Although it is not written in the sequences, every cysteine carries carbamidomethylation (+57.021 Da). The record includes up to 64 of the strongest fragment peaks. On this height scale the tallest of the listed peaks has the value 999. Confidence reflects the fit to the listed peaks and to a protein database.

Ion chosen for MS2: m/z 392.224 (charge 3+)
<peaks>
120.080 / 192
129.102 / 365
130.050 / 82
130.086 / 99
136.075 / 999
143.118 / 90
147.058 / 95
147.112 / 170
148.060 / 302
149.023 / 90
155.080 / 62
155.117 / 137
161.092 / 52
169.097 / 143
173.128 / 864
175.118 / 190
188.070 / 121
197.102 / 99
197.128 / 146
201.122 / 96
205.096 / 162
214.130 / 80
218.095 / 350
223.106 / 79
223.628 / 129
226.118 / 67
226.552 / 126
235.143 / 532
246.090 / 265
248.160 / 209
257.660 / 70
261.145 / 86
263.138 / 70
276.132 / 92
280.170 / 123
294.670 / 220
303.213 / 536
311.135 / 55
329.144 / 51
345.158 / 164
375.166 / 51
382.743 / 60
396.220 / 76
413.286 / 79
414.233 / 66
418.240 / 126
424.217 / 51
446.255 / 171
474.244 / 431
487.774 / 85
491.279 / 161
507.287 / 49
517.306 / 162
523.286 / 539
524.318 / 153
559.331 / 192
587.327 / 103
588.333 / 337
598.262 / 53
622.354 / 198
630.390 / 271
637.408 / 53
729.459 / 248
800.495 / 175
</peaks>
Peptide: GRPYIPGSSLK (99%)
Modifications: none | Calculated monoisotopic mass: 1173.6506 Da | Matched intensity: 28% | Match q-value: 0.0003 | From protein: CRISPR system Cms endoribonuclease Csm3 (Ferpe_1552, H9UDM6) | Protein positions: 46-56 | Taxon: Fervidobacterium pennivorans | Measured neutral mass: 1173.650 Da | Residues whose order the peaks leave open: G1-R2, P3-Y4, G7-L10
Fragment assignments: [(129.10, "y1-H2O"), (130.09, "y1-NH3"), (136.08, "imm(Y)"), (147.11, "y1"), (197.10, "b2-NH3"), (214.13, "b2"), (294.67, "y6++"), (329.14, "int PGSS"), (474.24, "b4"), (491.28, "y5"), (559.33, "a5"), (587.33, "b5"), (588.33, "y6")]

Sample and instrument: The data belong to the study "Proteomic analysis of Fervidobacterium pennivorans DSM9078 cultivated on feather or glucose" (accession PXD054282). Source organism: Fervidobacterium pennivorans DSM 9078. Sample details: strain: DSM 9078; genome: CP003260. Proteins were digested with trypsin. Tandem mass spectra were obtained on Orbitrap Exploris 480.